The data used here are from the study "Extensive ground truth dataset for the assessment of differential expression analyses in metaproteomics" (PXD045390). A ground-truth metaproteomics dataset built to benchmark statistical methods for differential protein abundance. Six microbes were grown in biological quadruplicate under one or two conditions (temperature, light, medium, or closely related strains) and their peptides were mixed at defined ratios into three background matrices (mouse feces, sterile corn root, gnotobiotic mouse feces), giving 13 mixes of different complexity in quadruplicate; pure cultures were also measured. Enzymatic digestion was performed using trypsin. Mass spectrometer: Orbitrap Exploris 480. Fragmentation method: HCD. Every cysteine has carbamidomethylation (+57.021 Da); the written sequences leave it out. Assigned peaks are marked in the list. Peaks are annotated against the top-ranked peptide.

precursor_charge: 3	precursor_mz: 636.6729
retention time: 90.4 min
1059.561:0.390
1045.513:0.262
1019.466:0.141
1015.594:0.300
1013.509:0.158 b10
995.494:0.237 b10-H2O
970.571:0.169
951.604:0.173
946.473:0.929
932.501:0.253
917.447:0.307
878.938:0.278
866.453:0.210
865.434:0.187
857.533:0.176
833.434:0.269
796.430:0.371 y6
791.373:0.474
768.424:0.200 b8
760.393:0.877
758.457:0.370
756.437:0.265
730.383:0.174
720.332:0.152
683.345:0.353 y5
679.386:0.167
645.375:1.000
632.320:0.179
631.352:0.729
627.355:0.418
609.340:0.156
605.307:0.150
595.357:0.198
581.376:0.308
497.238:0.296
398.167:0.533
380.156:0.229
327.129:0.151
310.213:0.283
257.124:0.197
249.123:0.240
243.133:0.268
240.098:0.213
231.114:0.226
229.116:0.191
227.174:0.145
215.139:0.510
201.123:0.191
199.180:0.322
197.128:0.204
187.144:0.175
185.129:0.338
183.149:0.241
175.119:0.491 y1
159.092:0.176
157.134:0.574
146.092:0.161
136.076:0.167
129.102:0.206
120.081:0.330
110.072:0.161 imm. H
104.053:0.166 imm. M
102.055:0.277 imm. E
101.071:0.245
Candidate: KPDGSVLAMNVIEEIHR, high
Formula: C82H138N24O26S
Mass error: +1.8 ppm
Bond coverage: 5 of 16
Residues the ladder does not order: K1-A8, M9-N10, E13-H16
Looks chimeric with: LTLWEGAQSIR, charge 2, m/z 637.35; its peaks: b2 = 215.139, y6 = 631.352, y7 = 760.393, y8 = 946.473, y9 = 1059.561